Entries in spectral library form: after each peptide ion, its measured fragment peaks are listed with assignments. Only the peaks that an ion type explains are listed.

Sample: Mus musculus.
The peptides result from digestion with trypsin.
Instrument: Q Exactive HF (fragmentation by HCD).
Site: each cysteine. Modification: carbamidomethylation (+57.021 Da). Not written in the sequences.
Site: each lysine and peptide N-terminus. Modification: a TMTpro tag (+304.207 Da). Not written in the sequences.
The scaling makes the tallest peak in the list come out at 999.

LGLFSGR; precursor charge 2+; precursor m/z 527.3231
#1 120.081;649 [immonium F]
#2 157.108;103 [y1-H2O]
#3 158.092;875 [y1-NH3]
#4 175.119;999 [y1]
#5 215.114;238 [y2-NH3]
#6 232.141;170 [y2]
#7 302.146;343 [y3-NH3]
#8 305.214;330 [intact tag]
#9 318.181;97 [GLF internal]
#10 319.173;227 [y3]
#11 390.304;260 [a1]
#12 418.298;380 [b1]
#13 449.214;181 [y4-NH3]
#14 466.241;103 [y4]
#15 475.320;711 [b2]
#16 560.409;309 [a3]
#17 579.325;103 [y5]
#18 588.405;890 [b3]
#19 636.346;347 [y6]
#20 707.478;218 [a4]
#21 735.472;225 [b4]
#22 822.506;122 [b5]
P(correct): 99%

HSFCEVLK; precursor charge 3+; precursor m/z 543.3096
#1 120.081;596 [immonium F]
#2 221.641;431 [b1++]
#3 256.151;360 [b2-H2O++]
#4 262.086;70 [CE-CO internal]
#5 265.156;515 [b2++]
#6 272.070;47 [CE-H2O internal]
#7 290.081;249 [CE internal]
#8 305.214;232 [intact tag]
#9 308.107;40 [FC internal]
#10 329.685;220 [b3-H2O++]
#11 338.691;217 [b3++]
#12 389.149;72 [CEV internal]
#13 414.279;234 [a1]
#14 418.706;295 [b4++]
#15 442.274;567 [b1]
#16 451.320;999 [y1]
#17 474.223;45 [b5-H2O++]
#18 483.227;223 [b5++]
#19 501.311;72 [a2]
#20 511.296;327 [b2-H2O]
#21 529.306;528 [b2]
#22 564.404;845 [y2]
#23 648.379;116 [a3]
#24 658.364;188 [b3-H2O]
#25 663.473;146 [y3]
#26 676.375;251 [b3]
#27 792.516;53 [y4]
#28 808.410;33 [a4]
#29 836.403;57 [b4]
#30 965.448;85 [b5]
P(correct): 99%

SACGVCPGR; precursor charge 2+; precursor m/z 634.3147
#1 157.109;150 [y1-H2O]
#2 158.092;338 [y1-NH3]
#3 175.119;999 [y1]
#4 215.114;86 [y2-NH3]
#5 305.214;294 [intact tag]
#6 312.167;519 [y3-NH3]
#7 315.112;86 [CPG internal]
#8 317.128;145 [CGV internal]
#9 329.193;660 [y3]
#10 388.165;76 [ACGV internal]
#11 392.246;261 [b1]
#12 463.284;130 [b2]
#13 472.197;217 [y4-NH3]
#14 477.159;89 [CGVC internal]
#15 489.224;169 [y4]
#16 588.292;66 [y5]
#17 595.319;78 [a3]
#18 623.314;153 [b3]
#19 645.315;218 [y6]
#20 680.336;472 [b4]
#21 751.410;320 [a5]
#22 779.405;344 [b5]
#23 788.318;55 [y7-NH3]
#24 805.344;99 [y7]
#25 876.383;155 [y8]
#26 911.442;81 [a6]
#27 939.435;147 [b6]
P(correct): 99%